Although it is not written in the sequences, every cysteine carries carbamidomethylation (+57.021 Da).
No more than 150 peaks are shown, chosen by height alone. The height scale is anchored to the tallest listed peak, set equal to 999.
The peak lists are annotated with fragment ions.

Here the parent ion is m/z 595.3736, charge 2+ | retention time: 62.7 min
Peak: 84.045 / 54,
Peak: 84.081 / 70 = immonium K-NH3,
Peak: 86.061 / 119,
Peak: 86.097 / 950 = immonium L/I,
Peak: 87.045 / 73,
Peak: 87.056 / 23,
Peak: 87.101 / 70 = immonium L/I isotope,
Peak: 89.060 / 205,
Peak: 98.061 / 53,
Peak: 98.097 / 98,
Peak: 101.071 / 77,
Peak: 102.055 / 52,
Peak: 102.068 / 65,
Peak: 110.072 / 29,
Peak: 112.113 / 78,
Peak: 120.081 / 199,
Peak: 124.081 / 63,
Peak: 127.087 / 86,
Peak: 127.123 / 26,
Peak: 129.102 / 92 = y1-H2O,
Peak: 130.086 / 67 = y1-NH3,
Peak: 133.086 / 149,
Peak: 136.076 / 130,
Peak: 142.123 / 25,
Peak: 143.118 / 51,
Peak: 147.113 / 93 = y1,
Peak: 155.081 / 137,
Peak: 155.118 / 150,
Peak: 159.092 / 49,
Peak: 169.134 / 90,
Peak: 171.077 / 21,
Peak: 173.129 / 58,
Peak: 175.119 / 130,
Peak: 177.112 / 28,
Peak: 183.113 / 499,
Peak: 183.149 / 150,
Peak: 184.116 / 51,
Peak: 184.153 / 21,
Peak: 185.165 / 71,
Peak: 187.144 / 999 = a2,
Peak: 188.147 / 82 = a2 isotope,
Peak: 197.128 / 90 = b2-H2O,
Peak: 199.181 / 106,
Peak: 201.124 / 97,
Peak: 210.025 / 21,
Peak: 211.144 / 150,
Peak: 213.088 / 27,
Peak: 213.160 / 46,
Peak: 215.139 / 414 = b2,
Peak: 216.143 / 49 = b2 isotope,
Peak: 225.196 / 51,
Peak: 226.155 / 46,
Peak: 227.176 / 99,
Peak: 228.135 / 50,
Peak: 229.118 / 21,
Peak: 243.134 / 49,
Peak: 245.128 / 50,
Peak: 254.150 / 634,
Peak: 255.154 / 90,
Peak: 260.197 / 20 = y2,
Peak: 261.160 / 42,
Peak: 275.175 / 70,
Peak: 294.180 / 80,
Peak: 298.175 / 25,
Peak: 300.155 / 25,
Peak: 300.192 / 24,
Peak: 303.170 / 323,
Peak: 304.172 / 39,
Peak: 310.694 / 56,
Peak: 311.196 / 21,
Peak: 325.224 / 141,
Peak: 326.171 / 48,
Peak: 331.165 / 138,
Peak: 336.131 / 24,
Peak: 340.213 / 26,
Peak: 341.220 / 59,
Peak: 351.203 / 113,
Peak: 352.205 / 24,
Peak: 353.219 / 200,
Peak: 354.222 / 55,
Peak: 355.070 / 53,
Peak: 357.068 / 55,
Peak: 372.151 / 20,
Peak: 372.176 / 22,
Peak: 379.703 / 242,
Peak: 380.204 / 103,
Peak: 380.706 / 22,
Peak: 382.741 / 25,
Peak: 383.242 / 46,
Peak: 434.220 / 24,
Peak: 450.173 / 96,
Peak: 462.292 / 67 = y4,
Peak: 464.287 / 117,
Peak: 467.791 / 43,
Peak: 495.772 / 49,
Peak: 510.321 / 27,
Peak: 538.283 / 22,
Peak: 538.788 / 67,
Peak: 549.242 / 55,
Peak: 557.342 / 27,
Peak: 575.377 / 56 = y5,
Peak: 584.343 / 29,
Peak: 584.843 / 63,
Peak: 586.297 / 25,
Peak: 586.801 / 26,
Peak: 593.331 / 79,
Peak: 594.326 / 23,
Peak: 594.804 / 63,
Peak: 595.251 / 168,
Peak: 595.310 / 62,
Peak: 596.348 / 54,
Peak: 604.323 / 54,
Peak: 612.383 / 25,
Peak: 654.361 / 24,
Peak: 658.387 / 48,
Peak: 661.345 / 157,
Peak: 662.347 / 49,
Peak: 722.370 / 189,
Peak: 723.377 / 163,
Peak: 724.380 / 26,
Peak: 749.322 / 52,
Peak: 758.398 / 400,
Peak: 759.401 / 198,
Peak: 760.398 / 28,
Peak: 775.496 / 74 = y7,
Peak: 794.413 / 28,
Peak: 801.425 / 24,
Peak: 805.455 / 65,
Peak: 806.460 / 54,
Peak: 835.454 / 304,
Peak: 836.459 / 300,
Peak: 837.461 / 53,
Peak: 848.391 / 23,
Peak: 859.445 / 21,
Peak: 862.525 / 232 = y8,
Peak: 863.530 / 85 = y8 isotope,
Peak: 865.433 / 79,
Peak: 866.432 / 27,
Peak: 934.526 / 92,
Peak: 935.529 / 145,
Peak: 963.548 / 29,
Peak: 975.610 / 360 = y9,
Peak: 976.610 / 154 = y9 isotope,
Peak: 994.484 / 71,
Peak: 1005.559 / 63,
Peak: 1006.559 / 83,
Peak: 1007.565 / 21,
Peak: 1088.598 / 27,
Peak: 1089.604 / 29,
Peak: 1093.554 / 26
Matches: {"TILSSLLTTLK": "99%"}
Mods: none | Precursor error: -0.2 ppm | Matched intensity: 27% | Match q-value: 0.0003 | Protein: Serine/threonine-protein kinase D (spkD, P54735) | Organism: Synechocystis sp. | Measured neutral mass: 1188.733 Da

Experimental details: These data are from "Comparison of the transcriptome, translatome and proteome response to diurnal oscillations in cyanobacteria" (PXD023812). The sample analysed here came from Synechocystis sp. PCC 6803 substr. GT-I. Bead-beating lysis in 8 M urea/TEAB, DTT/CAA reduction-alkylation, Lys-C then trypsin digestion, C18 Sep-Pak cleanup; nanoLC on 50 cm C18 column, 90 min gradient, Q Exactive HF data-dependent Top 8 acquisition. Sample details: strain: PCC 6803 substrain GT-I; material: cells; medium: BG-11; setting: turbidostat photobioreactor, artificial day-night light regime, 7% CO2. The protease used was trypsin. Tandem mass spectra were obtained on Q Exactive HF by means of HCD fragmentation.